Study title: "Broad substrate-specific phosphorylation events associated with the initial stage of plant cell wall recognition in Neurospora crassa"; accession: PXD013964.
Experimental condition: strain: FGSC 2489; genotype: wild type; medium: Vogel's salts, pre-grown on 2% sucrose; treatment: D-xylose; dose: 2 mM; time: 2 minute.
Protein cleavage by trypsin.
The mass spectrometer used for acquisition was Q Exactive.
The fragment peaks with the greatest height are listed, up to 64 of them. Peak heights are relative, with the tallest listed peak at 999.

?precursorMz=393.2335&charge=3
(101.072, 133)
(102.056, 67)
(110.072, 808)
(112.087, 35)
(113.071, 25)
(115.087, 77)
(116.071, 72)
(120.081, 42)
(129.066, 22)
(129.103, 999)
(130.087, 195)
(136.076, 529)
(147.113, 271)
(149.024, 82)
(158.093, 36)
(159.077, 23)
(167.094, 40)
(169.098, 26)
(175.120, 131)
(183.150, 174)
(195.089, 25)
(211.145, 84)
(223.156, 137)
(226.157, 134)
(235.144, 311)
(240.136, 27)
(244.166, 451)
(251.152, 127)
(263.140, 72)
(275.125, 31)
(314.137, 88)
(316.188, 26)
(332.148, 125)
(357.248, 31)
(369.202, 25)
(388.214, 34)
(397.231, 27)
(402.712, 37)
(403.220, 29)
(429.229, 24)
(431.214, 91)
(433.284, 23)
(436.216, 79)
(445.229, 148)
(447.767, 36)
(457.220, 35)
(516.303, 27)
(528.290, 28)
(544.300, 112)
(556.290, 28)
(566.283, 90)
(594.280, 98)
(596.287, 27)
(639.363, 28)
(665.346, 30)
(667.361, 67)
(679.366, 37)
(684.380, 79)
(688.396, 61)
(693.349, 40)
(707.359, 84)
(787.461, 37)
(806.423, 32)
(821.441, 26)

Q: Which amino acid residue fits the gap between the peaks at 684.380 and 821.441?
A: The match is histidine (H): gap 137.061, residue mass 137.059.

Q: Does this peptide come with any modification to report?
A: Nope.

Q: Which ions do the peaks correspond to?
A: y1 at 147.113, y2 at 244.166, y3 at 357.248, y5++ at 316.188, y6 at 688.396, y7 at 787.461, b6 at 684.380, b7 at 821.441, b9++ at 516.303, y1-H2O at 129.103, y1-NH3 at 130.087, y2-H2O at 226.157, b2-NH3 at 211.145, b6-NH3 at 667.361, b7-NH3++ at 402.712, int(GHH) at 332.148, int(VGHH) at 431.214, int(GHHI) at 445.229, int(YVGH) at 457.220, immonium H at 110.072, immonium Y at 136.076

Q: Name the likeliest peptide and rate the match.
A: KVYVGHHIPK 0.99

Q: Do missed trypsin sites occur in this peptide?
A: Missed cleavage count: 1; located after K1.